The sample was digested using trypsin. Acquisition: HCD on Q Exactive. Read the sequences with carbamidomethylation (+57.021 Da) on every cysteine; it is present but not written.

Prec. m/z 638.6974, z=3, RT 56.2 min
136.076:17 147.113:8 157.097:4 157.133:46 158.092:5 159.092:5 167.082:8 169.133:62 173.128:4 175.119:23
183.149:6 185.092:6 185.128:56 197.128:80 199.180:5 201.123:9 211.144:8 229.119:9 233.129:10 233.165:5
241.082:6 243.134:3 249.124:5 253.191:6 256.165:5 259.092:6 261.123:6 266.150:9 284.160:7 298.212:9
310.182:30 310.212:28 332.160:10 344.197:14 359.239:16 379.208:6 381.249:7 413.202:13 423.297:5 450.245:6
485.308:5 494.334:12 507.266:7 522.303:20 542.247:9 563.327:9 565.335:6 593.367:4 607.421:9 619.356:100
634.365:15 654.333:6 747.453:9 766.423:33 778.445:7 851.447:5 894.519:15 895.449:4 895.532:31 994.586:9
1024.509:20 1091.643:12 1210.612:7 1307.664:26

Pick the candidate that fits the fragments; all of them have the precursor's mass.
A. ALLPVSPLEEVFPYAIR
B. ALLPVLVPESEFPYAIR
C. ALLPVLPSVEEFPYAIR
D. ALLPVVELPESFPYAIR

Selected: C, ALLPVLPSVEEFPYAIR. Number of matched b and y ions: 9 for A, 12 for B, 14 for C and 9 for D.

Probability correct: 99%
Peaks accounted for: 175.119 (y1 +R), 359.239 (y3 +AI), 522.303 (y4 +Y), 619.356 (y5 +P), 310.182 (y5++), 766.423 (y6 +F), 1024.509 (y8 +EE), 1210.612 (y10 +SV), 1307.664 (y11 +P), 654.333 (y11++), 185.128 (b2 +AL), 298.212 (b3 +L), 494.334 (b5 +PV), 607.421 (b6 +L), 158.092 (y1-NH3), 157.133 (a2), 157.097 (internal PS-CO), 167.082 (internal PS-H2O), 169.133 (internal PV-CO), 183.149 (internal LP-CO), 185.092 (internal PS), 197.128 (internal PV), 201.123 (internal VE-CO), 211.144 (internal LP), 229.119 (internal VE), 233.129 (internal PY-CO), 241.082 (internal EE-H2O), 259.092 (internal EE), 261.123 (internal PY), 266.150 (internal PSV-H2O), 284.160 (internal PSV), 310.212 (internal LPV), 332.160 (internal PYA), 413.202 (internal PSVE), 423.297 (internal LLPV), 542.247 (internal PSVEE), 593.367 (internal PVLPSV), 136.076 (Imm-Y)